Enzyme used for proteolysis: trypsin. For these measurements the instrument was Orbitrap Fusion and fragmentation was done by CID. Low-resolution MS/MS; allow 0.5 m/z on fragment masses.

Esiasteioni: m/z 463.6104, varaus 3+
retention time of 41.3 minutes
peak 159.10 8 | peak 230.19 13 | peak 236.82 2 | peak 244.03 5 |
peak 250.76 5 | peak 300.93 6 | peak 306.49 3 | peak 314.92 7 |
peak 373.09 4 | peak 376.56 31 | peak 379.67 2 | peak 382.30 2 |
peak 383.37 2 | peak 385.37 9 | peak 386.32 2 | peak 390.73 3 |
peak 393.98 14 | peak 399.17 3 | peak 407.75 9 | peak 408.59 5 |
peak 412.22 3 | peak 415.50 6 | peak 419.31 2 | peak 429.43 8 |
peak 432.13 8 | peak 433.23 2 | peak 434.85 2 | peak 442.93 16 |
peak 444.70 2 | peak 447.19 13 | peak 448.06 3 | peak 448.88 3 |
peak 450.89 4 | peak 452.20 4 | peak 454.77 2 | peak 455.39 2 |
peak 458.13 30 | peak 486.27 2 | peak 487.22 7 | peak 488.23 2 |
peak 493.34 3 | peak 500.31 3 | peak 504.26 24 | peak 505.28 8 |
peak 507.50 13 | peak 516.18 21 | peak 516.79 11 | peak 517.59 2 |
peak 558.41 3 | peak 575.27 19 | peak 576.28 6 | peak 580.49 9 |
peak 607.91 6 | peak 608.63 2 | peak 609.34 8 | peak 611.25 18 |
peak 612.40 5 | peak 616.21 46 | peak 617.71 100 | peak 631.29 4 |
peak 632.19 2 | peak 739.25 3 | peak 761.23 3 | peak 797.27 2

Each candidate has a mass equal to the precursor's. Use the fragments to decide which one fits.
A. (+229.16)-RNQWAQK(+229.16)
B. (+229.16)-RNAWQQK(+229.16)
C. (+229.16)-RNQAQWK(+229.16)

It is A, (+229.16)-RNQWAQK(+229.16). The number of matched b and y ions is 11 for A, 9 for B and 7 for C.

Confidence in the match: 0.99
Explained peaks: y1+ (376.56); y2+ (504.26); y3+ (575.27); b2+ (500.31); b4++ (407.75); b6++ (507.50); y2-H2O+ (486.27); b3-NH3+ (611.25); immonium W (159.10); y2+ iso1 (505.28); y3+ iso1 (576.28); b3-NH3+ iso1 (612.40)